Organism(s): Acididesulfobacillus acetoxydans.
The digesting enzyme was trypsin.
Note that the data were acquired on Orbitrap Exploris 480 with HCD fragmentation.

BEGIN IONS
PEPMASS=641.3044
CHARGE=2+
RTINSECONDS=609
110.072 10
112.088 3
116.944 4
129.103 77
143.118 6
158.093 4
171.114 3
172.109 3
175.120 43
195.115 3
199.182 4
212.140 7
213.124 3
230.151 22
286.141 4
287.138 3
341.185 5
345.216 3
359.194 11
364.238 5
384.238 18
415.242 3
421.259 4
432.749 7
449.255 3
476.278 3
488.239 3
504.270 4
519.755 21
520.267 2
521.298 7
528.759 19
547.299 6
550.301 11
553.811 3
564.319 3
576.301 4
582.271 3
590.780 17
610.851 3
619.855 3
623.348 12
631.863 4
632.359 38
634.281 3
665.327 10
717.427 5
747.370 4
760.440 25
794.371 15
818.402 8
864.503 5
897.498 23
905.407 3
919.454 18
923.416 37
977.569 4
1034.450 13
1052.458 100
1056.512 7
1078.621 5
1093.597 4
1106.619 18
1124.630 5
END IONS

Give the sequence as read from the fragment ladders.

Taking the precursor at m/z 641.3044 with its charge of 2+, we get a neutral mass of 1280.594 Da.

The y ladder begins at 19.018 (water plus a proton) and is read from the C-terminus:
y1 175.120: +156.102 = R
y3 421.259: +246.139 = a gap that may be F + V (this step gives no order)
y4 550.301: +129.042 = E
y5 665.327: +115.026 = D
y6 794.371: +129.044 = E
y7 923.416: +129.045 = E
y8 1052.458: +129.042 = E
Gap between the last y ion and the whole peptide (MH+): 229.14 = a gap that may be K + T (this step gives no order)

Start at 1.007 (a proton) and follow the b series from the N-terminus:
b2 230.151: +229.144 = a gap that may be K + T (this step gives no order)
b3 359.194: +129.043 = E
b4 488.239: +129.045 = E

So far the sequence reads (229.144 Da)EEEDE(246.139 Da)R, with masses in place of the unread parts.

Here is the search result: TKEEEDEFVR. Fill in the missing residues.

229.144 Da is TK, whose residues add up to 229.143.
246.139 Da is FV, whose residues add up to 246.137.
The peptide's calculated mass is 1280.588 Da.

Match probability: 99%
Identified fragments: y1 +R (175.120) | y3 +FV (421.259) | y4 +E (550.301) | y5 +D (665.327) | y6 +E (794.371) | y7 +E (923.416) | y8 +E (1052.458) | y9(2+) +K (590.780) | b2 +TK (230.151) | b3 +E (359.194) | b4 +E (488.239) | y1-NH3 (158.093) | y7-H2O (905.407) | y8-H2O (1034.450) | y9-NH3(2+) (582.271) | b2-H2O (212.140) | b2-NH3 (213.124) | b3-H2O (341.185) | R-NH3 immonium (112.088)
Likely interfering peptide: AVGRHPVFIER [z=2] - b2 (171.114) | b4 (384.238) | b5 (521.298) | y4 (564.319) | y6 (760.440) | y7 (897.498) | b9 (977.569) | b10 (1106.619)